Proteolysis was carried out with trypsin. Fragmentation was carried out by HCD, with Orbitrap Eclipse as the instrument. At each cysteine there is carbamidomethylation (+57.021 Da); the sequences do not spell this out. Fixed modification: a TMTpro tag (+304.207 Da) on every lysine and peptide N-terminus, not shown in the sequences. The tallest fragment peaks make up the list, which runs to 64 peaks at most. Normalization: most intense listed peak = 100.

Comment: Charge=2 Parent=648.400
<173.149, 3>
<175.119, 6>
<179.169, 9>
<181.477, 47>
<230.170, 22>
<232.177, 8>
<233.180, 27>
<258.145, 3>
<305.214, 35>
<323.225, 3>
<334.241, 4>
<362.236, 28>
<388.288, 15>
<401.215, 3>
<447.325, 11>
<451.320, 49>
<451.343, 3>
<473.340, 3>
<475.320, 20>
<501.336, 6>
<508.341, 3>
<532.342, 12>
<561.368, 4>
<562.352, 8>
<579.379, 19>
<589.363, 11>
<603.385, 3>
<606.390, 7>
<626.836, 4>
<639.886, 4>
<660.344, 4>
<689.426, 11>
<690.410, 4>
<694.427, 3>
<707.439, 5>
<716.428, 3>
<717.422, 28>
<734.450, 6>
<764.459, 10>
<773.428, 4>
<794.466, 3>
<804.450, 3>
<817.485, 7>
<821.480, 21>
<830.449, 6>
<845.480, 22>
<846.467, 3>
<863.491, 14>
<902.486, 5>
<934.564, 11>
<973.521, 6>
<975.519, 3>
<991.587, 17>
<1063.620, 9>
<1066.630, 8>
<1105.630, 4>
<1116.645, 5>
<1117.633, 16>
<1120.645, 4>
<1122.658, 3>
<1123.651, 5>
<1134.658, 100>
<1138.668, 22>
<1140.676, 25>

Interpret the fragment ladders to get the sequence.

The uncharged mass of the precursor at m/z 648.400 (2+) is 1294.785 Da.

y ladder as read from the C-terminus, with water plus a proton (19.018) as the base:
y1 451.320: +432.302 = K(+304.21)
y2 579.379: +128.059 = Q
y3 707.439: +128.060 = Q
y4 764.459: +57.020 = G
y5 821.480: +57.021 = G
y6 934.564: +113.084 = L/I
The last y ion falls 361.23 short of MH+, which corresponds to G with the terminal +304.21

b ions, from the N-terminus, starting at a proton (1.007):
b1 362.236: +361.229 = G with the terminal +304.21
b2 475.320: +113.084 = L/I
b3 532.342: +57.022 = G
b4 589.363: +57.021 = G
b5 717.422: +128.059 = Q
b6 845.480: +128.058 = Q
Taking water and the last b ion from MH+ leaves 432.30 = K(+304.21)

The matching sequence is GLGGQQK, which has a calculated mass of 1294.785 Da. Note that the steps do not separate L from I.

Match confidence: 99%
Ion assignments: 451.320 y1, 579.379 y2, 707.439 y3, 764.459 y4, 821.480 y5, 934.564 y6, 362.236 b1, 475.320 b2, 532.342 b3, 589.363 b4, 717.422 b5, 845.480 b6, 561.368 y2-H2O, 562.352 y2-NH3, 689.426 y3-H2O, 690.410 y3-NH3, 804.450 y5-NH3, 334.241 a1, 447.325 a2, 817.485 a6, 639.886 precursor-NH3 2+, 305.214 cleaved tag